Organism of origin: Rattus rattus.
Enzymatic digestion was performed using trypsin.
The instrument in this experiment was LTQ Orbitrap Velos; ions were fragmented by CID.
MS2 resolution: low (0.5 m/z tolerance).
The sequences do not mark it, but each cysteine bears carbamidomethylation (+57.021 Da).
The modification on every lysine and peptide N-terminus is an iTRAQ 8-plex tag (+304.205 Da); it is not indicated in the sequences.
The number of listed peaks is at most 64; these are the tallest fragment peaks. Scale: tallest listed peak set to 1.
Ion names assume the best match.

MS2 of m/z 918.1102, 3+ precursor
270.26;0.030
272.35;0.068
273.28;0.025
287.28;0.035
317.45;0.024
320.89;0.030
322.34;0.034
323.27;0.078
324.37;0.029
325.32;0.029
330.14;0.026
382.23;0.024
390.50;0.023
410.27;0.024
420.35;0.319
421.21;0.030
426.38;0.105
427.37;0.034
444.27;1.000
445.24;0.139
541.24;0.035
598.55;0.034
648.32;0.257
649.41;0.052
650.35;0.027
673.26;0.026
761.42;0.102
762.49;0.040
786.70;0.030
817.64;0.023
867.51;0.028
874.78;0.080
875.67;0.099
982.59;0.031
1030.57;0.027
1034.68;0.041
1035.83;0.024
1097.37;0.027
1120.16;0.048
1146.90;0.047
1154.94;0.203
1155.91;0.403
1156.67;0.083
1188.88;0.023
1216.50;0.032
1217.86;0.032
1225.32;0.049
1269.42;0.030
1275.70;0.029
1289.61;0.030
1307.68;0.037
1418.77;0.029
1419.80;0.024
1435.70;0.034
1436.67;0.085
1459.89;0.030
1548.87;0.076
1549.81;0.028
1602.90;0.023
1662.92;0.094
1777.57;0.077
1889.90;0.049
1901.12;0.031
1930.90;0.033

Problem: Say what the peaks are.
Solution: 272.35 = y2-H2O+ | 330.14 = y3-NH3+ | 420.35 = b1+ | 421.21 = b1+ 13C | 426.38 = y4-H2O+ | 427.37 = y4-H2O+ 13C | 444.27 = y4+ | 445.24 = y4+ 13C | 541.24 = y5-H2O+ | 648.32 = b3+ | 649.41 = b3+ 13C | 761.42 = b4+ | 762.49 = b4+ 13C | 874.78 = b5+ | 1034.68 = b6+ | 1035.83 = b6+ 13C | 1154.94 = b17++ | 1548.87 = b11+ | 1549.81 = b11+ 13C

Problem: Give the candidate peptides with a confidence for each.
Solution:
* DIDLICSNALEYNPDRDPGDR (99%)

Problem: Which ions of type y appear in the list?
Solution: y4.

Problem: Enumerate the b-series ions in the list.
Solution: b1, b3, b4, b5, b6, b11 and b17.

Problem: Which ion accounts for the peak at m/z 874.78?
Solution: The signal at m/z 874.78 is annotated b5+: the first 5 residues (DIDLI), charge 1+.